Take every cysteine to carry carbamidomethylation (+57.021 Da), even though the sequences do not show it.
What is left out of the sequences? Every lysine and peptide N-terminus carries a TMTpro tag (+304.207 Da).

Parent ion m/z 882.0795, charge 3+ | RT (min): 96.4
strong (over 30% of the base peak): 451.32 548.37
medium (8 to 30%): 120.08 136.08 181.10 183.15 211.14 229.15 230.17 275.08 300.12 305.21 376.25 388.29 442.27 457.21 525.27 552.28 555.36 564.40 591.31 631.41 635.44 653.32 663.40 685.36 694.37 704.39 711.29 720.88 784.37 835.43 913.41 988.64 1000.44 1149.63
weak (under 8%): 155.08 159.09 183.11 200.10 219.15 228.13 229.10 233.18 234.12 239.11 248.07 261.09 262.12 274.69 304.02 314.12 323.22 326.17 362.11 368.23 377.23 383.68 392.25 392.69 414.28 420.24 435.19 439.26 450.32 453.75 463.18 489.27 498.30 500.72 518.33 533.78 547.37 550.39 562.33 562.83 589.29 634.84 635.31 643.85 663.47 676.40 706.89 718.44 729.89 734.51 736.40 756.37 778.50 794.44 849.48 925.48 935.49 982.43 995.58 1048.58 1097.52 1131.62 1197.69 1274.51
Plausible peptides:
* SCTMESCNFVQAMMDPK [very strong]
PTMs: only the fixed ones
Calculated mass: 2643.2121 Da
Precursor mass error: +1.7 ppm
Matched intensity: 39%
Bonds covered: 12 of 16
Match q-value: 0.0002
From protein: Carnitine O-palmitoyltransferase 1, liver isoform (Cpt1a, P32198)
Residues: 607-623
Species: Rattus norvegicus
Precursor neutral mass: 2643.217 Da
Matched peaks: {"F immonium": 120.08, "y2++": 274.69, "whole tag": 305.21, "int. SCN": 362.11, "b1": 392.25, "y1": 451.32, "y2": 548.37, "b2": 552.28, "b3-H2O": 635.31, "b3": 653.32, "y3": 663.40, "a4": 756.37, "b4": 784.37, "y4": 794.44, "b5": 913.41, "y5": 925.48, "b6-H2O": 982.43, "b6": 1000.44, "b8": 1274.51}

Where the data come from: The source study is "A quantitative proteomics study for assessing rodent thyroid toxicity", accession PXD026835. Organism(s): Rattus norvegicus. Conditions of this sample: strain: Wistar (RjHan:WI), male; material: liver; fraction: 1. Digestion enzyme: trypsin. Fragmentation by HCD; spectra measured on Q Exactive HF.